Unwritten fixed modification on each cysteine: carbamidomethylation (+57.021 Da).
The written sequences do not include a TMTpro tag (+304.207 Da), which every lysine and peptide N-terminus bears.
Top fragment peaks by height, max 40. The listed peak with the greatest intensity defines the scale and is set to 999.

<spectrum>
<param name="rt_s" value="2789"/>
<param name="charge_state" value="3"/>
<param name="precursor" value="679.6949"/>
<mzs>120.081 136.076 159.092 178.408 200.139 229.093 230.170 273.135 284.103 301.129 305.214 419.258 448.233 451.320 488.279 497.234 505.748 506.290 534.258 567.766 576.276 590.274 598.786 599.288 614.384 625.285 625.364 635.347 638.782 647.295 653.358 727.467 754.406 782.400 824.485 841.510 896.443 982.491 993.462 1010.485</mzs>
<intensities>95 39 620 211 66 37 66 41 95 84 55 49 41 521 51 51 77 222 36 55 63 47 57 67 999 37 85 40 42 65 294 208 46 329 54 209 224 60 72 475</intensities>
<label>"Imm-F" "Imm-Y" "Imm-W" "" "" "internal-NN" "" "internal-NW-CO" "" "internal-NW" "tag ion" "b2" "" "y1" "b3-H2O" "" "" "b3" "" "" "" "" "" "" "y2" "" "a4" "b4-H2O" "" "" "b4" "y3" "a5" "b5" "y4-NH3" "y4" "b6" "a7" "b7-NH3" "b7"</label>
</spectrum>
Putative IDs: {"GGSFENNWNIYK": 0.99}
Theoretical neutral mass: 2036.0613 Da
Precursor error: +0.8 ppm
Bond coverage: 10 of 11
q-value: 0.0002
Protein match: ATP-dependent 6-phosphofructokinase, liver type (PFKL, P17858)
Residues: 375-386
Organism: Homo sapiens
Measured neutral mass: 2036.063 Da
Order not shown by the fragments: G1-G2

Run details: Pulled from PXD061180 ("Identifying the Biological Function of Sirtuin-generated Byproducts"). The sample material stems from Homo sapiens. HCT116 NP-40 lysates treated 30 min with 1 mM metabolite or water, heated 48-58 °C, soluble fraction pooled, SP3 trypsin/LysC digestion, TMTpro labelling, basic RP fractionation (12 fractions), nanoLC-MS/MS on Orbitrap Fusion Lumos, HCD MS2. Recorded for this sample: strain: HCT116; material: cell lysate; extract: soluble fraction after 48-58 °C heat gradient; multiplexed treatments: water control, O-acetyl-ADP-ribose, ADP-ribose, nicotinamide, NAD, AMP (1 mM each). The protease used was trypsin. MS instrument: Orbitrap Fusion Lumos | fragmentation: HCD.